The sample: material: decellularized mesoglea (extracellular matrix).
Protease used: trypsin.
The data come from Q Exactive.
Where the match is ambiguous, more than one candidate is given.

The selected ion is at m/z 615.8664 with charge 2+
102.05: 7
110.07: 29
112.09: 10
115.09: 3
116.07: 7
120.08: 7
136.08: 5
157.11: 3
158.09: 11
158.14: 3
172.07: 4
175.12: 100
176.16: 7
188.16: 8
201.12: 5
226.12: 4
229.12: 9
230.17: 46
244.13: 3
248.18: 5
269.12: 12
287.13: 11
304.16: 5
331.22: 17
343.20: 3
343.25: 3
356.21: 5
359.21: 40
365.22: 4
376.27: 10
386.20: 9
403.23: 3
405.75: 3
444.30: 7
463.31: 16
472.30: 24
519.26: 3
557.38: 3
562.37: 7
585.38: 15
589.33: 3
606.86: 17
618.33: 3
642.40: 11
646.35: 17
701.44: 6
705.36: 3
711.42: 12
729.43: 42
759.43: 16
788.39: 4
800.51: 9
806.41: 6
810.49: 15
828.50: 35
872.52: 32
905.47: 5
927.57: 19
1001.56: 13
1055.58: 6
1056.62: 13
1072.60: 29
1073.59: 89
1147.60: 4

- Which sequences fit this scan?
  [TMT6plex]-ELLGSVVER
Conf.: almost certain, 99%

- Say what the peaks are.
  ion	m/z
y_1	175.12
y_2	304.16
y_3	403.23
y_5	589.33
y_6	646.35
y_7	759.43
y_8	872.52
b_1	359.21
b_2	472.30
b_3	585.38
b_4	642.40
b_5	729.43
b_6	828.50
b_7	927.57
b_8	1056.62
y_1-H2O	157.11
y_1-NH3	158.09
y_2-NH3	287.13
y_3-NH3	386.20
b_5-H2O	711.42
b_6-H2O	810.49
a_1	331.22
a_2	444.30
a_3	557.38
a_5	701.44
a_6	800.51
precursor-H2O 2+	606.86
int. VE-CO	201.12
int. GSV-H2O	226.12
int. VE	229.12
int. GSV	244.13
int. GSVV	343.20
Imm-E	102.05
Imm-R-NH3	112.09
cleaved tag	230.17

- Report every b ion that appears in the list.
  b1, b2, b3, b4, b5, b6, b7 and b8.

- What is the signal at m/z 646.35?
  m/z 646.35 is labelled y_6, which refers to the last 6 residues (GSVVER), charge 1+.

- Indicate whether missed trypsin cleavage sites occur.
  No, none.

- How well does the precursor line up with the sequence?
  Against the calculated m/z of 615.8664, the error is 0.0 ppm.